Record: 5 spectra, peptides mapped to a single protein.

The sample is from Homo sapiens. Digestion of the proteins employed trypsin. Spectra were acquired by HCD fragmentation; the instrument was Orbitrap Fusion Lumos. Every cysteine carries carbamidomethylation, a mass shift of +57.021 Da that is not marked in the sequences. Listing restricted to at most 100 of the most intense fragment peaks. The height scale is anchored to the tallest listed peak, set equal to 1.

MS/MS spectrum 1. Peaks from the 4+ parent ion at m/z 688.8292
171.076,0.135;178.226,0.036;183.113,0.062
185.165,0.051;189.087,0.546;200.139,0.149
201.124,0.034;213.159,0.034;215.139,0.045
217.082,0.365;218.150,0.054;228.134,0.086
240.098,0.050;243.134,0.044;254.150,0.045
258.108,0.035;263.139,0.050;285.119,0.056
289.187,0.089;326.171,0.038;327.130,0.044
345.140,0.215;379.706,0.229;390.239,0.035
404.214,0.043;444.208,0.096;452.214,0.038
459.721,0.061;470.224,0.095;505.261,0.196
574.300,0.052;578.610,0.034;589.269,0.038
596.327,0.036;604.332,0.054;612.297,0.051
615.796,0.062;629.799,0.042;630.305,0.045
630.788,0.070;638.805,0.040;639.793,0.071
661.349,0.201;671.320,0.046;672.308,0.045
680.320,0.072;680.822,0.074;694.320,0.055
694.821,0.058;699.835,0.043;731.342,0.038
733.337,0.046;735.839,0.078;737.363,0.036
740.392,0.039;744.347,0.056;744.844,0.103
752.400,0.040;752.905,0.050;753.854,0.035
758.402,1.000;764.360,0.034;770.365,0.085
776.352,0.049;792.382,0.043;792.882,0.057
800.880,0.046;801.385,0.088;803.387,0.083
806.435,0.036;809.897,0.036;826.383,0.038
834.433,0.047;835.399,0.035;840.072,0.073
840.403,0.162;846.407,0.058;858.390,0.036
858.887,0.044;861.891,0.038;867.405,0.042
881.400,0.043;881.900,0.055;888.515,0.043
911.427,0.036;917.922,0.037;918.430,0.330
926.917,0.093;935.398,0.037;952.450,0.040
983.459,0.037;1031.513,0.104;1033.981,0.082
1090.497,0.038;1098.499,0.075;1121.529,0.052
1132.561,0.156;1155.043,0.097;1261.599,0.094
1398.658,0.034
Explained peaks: y2 +AK = 218.150; y3 +A = 289.187; y4 +D = 404.214; y5 +T = 505.261; y6 +V = 604.332; y7 +G = 661.349; y8 +P = 758.402; y8(2+) = 379.706; y9 +C = 918.430; y9(2+) = 459.721; y10 +L = 1031.513; y11 +T = 1132.561; y12 +E = 1261.599; y13 +H = 1398.658; y13(2+) = 699.835; y15(2+) +AM = 800.880; y16(2+) +D = 858.390; y17(2+) +H = 926.917; y18(2+) +L = 983.459; y19(2+) +T = 1033.981; y20(2+) +E = 1098.499; y21(2+) +L = 1155.043; y21(3+) = 770.365; y22(3+) +V = 803.387; b2 +SE = 217.082; b3 +Q = 345.140; b4 +V = 444.208; b11(2+) = 612.297; b16(2+) = 917.922; y2-18 = 200.139; y2-17 = 201.124; y8-18 = 740.392; b3-18 = 327.130; a2 = 189.087; int VL-28 = 185.165; int VL = 213.159; int TL = 215.139; int QV = 228.134; int EQ-18 = 240.098; int LE = 243.134; int PGV = 254.150; int EQ = 258.108; int PGVTD = 470.224; y15(2+) isotope = 801.385; y16(2+) isotope = 858.887
Best candidate: SEQVLETLHDAMHETLCPGVTDAAK [0.99]

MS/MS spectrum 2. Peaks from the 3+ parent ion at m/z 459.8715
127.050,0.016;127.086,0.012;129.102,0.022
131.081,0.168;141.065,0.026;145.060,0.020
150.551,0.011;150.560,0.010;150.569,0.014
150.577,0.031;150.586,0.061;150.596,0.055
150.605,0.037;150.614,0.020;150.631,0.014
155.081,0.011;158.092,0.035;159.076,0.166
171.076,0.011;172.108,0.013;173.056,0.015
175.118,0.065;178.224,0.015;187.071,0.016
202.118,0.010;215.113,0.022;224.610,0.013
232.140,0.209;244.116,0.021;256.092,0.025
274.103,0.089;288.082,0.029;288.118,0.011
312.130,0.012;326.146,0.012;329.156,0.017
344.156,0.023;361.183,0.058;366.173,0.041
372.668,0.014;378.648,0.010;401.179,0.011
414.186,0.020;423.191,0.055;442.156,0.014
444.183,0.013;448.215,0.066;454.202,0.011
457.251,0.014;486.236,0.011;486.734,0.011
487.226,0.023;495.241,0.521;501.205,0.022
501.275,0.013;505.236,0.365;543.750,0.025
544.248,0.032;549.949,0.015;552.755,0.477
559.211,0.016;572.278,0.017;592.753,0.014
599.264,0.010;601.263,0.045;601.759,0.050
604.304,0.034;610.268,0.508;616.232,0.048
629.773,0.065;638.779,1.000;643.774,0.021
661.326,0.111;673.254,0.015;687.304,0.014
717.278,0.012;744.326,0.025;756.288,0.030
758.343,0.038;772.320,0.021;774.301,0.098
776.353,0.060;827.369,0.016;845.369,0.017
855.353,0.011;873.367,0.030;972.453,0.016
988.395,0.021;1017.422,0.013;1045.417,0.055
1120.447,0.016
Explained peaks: y1 +R = 175.118; y2 +G = 232.140; y3 +E = 361.183; y4 +S = 448.215; y4(2+) = 224.610; y5 +G = 505.236; y6 +V = 604.304; y7 +G = 661.326; y8 +D = 776.353; y10(2+) +GR = 495.241; y11(2+) +D = 552.755; y12(2+) +D = 610.268; y13(2+) +G = 638.779; b2 +TG = 159.076; b3 +D = 274.103; b7 = 717.278; b8 +G = 774.301; b9 +V = 873.367; b11 +GS = 1017.422; y1-17 = 158.092; y2-17 = 215.113; y3-17 = 344.156; y5-18 = 487.226; y5-18(2+) = 244.116; y8-18 = 758.343; y10-17 = 972.453; y10-18(2+) = 486.236; y11-18(2+) = 543.750; y12-18(2+) = 601.263; y12-17(2+) = 601.759; y13-18(2+) = 629.773; b2-18 = 141.065; b3-18 = 256.092; b8-18 = 756.288; b8-18(2+) = 378.648; b9-18 = 855.353; a2 = 131.081; a9 = 845.369; int GS-18 = 127.050; int GS = 145.060; int GD = 173.056; int EG = 187.071; int GDD = 288.082; int DGR = 329.156; int DDGR = 444.183; y10-18(2+) isotope = 486.734; y11-18(2+) isotope = 544.248
Best candidate: TGDDGRDGVGSEGR [0.99]

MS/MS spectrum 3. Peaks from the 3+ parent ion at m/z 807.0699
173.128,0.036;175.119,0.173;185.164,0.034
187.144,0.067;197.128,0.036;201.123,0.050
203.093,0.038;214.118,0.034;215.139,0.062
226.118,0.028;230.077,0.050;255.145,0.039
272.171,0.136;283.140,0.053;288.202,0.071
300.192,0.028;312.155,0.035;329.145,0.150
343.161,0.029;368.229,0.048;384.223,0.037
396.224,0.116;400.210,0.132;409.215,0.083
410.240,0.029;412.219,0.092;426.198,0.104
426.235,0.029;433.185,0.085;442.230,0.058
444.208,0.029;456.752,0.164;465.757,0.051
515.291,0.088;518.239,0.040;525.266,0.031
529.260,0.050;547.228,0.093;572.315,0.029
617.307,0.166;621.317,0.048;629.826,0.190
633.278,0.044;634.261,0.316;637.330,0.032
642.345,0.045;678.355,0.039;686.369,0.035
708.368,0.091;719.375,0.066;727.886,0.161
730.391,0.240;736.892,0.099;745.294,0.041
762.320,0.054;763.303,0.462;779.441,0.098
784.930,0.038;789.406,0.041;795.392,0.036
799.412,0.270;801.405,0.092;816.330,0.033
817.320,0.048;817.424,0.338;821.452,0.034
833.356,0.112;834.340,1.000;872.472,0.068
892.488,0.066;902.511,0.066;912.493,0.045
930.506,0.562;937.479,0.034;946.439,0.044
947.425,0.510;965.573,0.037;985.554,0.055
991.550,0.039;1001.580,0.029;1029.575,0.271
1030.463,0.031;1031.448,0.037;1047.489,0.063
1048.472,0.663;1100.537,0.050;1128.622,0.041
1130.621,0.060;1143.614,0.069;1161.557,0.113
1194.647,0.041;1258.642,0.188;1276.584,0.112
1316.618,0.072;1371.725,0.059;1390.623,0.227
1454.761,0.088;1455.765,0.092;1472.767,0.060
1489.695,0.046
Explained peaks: y1 +R = 175.119; y2 +P = 272.171; y4 +N(+0.98)C = 547.228; y5 +S = 634.261; y6 +E = 763.303; y7 +A = 834.340; y8 +I = 947.425; y9 +T = 1048.472; y10 +L = 1161.557; y11 +D = 1276.584; y12 +N = 1390.623; y13 +V = 1489.695; b4 = 518.239; b5 +V = 617.307; b6 +L = 730.391; b7 +S = 817.424; b7(2+) = 409.215; b8 +I = 930.506; b8(2+) = 465.757; b9 +V = 1029.575; b9(2+) = 515.291; b10 +N = 1143.614; b10(2+) = 572.315; b11 +D = 1258.642; b11(2+) = 629.826; b12 +L = 1371.725; b12(2+) = 686.369; b13 +T = 1472.767; b13(2+) = 736.892; y2-17 = 255.145; y6-18 = 745.294; y7-18 = 816.330; y7-17 = 817.320; y9-18 = 1030.463; y9-17 = 1031.448; b7-18 = 799.412; b7-18(2+) = 400.210; b8-18 = 912.493; b8-18(2+) = 456.752; b9-64 = 965.573; b11-64 = 1194.647; b11-17(2+) = 621.317; b13-18 = 1454.761; b13-18(2+) = 727.886; a8 = 902.511; a9 = 1001.580; int LS-28 = 173.128; int LT-28 = 187.144; int LT-18 = 197.128; int LS = 201.123; int VN = 214.118; int LT = 215.139; int ND = 230.077; int VLS = 300.192; int VND = 329.145; int NDL = 343.161; int IVND = 442.230; int NDLT = 444.208; b13-18 isotope = 1455.765
Best candidate: M(+15.99)RDVVLSIVNDLTIAESN(+0.98)CPR [0.98]

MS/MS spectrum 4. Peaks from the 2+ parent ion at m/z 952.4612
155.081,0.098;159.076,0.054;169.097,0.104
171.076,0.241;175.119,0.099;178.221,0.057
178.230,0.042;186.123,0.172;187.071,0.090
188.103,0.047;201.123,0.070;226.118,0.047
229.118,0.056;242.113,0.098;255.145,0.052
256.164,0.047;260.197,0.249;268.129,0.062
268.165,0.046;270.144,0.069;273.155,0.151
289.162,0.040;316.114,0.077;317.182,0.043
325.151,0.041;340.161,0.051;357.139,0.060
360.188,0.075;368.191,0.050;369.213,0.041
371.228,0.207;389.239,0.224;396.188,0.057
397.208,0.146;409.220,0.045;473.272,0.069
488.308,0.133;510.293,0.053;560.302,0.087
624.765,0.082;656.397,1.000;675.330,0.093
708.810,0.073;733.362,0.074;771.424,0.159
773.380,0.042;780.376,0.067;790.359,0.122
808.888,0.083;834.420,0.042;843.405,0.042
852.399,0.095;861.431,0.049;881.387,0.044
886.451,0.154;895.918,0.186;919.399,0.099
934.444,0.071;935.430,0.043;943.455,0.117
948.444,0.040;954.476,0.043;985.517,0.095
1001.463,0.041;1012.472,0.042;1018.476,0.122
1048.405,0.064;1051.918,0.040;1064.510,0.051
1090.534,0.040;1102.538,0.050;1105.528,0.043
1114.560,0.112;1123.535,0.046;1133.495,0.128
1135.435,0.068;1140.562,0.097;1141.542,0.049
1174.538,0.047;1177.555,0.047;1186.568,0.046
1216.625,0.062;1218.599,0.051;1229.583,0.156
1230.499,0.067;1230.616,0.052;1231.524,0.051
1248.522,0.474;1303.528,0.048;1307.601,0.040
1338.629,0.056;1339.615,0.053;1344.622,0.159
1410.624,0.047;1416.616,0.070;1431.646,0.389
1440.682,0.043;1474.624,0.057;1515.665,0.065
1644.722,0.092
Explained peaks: y2 +LK = 260.197; y3 +E = 389.239; y4 +V = 488.308; y6 +PA = 656.397; y7 +D = 771.424; y8 +D = 886.451; y9 +V = 985.517; y10 +E = 1114.560; y11 +D = 1229.583; y12 +D = 1344.622; y13 +S = 1431.646; y14(2+) +K = 780.376; y15(2+) +G = 808.888; y16(2+) +S = 852.399; y17(2+) +S = 895.918; b2 +IS = 201.123; b5 +SGK = 473.272; b6 +S = 560.302; b7 +D = 675.330; b8 +D = 790.359; b9 +E = 919.399; b10 +V = 1018.476; b11 +D = 1133.495; b12 +D = 1248.522; b12(2+) = 624.765; b14 +PA = 1416.616; b14(2+) = 708.810; b16 +VE = 1644.722; y3-18 = 371.228; b3-18 = 270.144; precursor-18(2+) = 943.455; int PA = 169.097; int GK = 186.123; int EV = 229.118; int SGK-18 = 255.145; int PAV = 268.165; int SGK = 273.155; int SSGK = 360.188; int PAVE = 397.208; int PAVEL = 510.293
Best candidate: ISSGKSDDEVDDPAVELK [0.99]

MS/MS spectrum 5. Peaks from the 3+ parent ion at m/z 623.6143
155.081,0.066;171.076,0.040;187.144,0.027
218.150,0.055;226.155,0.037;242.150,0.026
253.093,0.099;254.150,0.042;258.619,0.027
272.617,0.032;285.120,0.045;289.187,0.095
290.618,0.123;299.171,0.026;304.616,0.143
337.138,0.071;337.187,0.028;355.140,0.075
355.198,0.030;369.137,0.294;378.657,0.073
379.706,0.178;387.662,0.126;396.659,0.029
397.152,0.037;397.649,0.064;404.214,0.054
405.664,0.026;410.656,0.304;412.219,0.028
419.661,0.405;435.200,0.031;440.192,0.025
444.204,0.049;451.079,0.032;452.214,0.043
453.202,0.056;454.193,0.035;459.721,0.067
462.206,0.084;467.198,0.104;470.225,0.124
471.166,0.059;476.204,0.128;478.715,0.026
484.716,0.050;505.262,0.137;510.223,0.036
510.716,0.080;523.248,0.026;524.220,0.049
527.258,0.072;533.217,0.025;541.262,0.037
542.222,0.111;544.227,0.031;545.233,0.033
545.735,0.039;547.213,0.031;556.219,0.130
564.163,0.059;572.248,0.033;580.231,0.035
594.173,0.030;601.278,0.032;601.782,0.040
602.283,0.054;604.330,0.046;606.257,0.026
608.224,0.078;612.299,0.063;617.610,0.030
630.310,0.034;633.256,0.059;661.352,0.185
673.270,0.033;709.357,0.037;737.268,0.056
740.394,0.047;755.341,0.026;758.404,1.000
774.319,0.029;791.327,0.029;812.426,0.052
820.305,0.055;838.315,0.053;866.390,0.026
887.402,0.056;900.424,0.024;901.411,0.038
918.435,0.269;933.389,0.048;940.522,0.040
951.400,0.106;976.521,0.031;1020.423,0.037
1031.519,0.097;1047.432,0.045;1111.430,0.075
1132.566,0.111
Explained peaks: y2 +AK = 218.150; y3 +A = 289.187; y4 +D = 404.214; y5 +T = 505.262; y6 +V = 604.330; y7 +G = 661.352; y8 +P = 758.404; y8(2+) = 379.706; y9 +C = 918.435; y9(2+) = 459.721; y10 +L = 1031.519; y11 +T = 1132.566; y16(2+) = 866.390; b2 +HD = 253.093; b4 +AM(+15.99) = 471.166; b5 +H = 608.224; b5(2+) = 304.616; b6 +E = 737.268; b6(2+) = 369.137; b7 +T = 838.315; b7(2+) = 419.661; b8 +L = 951.400; b8(2+) = 476.204; b9 +C = 1111.430; b9(2+) = 556.219; b11(2+) +PG = 633.256; y8-18 = 740.394; y9-18 = 900.424; y9-17 = 901.411; b5-64 = 544.227; b6-64 = 673.270; b7-64 = 774.319; b7-18 = 820.305; b7-18(2+) = 410.656; b8-64 = 887.402; b8-18 = 933.389; b8-18(2+) = 467.198; b9-64 = 1047.432; b9-18(2+) = 547.213; a5 = 580.231; precursor-64(3+) = 602.283; precursor-18(3+) = 617.610; int PG = 155.081; int PGV = 254.150; int PGVT = 355.198; int PGVTD = 470.225; int PGVTDA = 541.262
Best candidate: HDAM(+15.99)HETLCPGVTDAAK [0.99]

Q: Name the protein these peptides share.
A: Collagen alpha-3(VI) chain (COL6A3, P12111).